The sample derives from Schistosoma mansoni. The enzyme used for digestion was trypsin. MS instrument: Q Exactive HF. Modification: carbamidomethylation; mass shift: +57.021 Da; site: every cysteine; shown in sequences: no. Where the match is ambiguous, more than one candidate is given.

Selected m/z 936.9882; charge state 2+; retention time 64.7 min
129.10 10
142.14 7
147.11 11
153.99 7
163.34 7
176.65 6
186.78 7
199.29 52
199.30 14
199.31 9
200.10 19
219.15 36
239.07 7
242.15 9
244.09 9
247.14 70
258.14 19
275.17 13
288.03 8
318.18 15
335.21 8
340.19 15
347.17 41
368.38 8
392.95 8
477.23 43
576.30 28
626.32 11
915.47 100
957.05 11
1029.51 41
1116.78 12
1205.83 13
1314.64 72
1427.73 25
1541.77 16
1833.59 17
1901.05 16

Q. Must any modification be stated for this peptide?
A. No reportable modification.

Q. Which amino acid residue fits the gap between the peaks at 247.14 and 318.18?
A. Measured gap 71.04 versus residue mass 71.04: a match to alanine (A).

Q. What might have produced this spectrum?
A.
- VFAQLGDLNPELVSDQK, very strong

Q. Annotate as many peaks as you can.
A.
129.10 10 y_1-H2O
142.14 7 unassigned
147.11 11 y_1
153.99 7 unassigned
163.34 7 unassigned
176.65 6 unassigned
186.78 7 unassigned
199.29 52 unassigned
199.30 14 unassigned
199.31 9 unassigned
200.10 19 int AQ
219.15 36 a_2
239.07 7 unassigned
242.15 9 int QL
244.09 9 int DQ
247.14 70 b_2
258.14 19 y_2-NH3
275.17 13 y_2
288.03 8 unassigned
318.18 15 b_3
335.21 8 unassigned
340.19 15 int PEL
347.17 41 int FAQ
368.38 8 unassigned
392.95 8 unassigned
477.23 43 y_4
576.30 28 y_5
626.32 11 unassigned
915.47 100 y_8
957.05 11 unassigned
1029.51 41 y_9
1116.78 12 unassigned
1205.83 13 unassigned
1314.64 72 y_12
1427.73 25 y_13
1541.77 16 unassigned
1833.59 17 unassigned
1901.05 16 unassigned

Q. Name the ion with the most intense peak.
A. Ion: y_8. m/z: 915.47. Corresponds to the last 8 residues (PELVSDQK), charge 1+.

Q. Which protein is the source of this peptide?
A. Eukaryotic translation initiation factor 2 subunit 2 (C4QPK4), residues 131 to 147.